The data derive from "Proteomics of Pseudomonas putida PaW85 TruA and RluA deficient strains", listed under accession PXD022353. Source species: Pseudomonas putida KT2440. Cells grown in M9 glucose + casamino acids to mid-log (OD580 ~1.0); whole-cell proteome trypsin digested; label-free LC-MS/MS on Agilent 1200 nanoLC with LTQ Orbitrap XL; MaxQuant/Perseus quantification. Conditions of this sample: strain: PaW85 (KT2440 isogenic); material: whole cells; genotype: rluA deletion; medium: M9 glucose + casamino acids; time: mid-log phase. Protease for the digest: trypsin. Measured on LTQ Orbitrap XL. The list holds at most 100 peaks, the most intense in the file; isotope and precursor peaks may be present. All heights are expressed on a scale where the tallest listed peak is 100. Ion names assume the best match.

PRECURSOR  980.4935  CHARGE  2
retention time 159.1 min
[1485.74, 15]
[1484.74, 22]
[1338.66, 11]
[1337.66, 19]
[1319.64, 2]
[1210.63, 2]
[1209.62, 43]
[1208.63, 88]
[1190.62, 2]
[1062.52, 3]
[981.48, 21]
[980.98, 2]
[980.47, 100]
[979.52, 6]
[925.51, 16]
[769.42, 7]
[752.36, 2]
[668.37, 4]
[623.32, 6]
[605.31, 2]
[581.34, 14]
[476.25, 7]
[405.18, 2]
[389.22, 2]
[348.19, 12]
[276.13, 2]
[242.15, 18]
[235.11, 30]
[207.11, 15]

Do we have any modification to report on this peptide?
The answer is no.

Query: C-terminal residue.
Lysine, K.

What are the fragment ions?
581.34 y5, 668.37 y6, 769.42 y7, 925.51 y9, 1208.63 y12, 1337.66 y13, 1484.74 y14, 235.11 b2, 348.19 b3, 476.25 b4, 623.32 b5, 752.36 b6, 1190.62 y12-H2O, 605.31 b5-H2O, 207.11 a2, 242.15 internal LQ, 276.13 internal QF, 389.22 internal FLQ, 405.18 internal QFE, 1209.62 y12 M+1, 1210.63 y12 M+2, 1338.66 y13 M+1, 1485.74 y14 M+1

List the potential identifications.
SFLQFEPADGVTSPSLHK, 99%

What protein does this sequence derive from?
Aminopeptidase (PP_0750, Q88PU8), residues 28 to 45.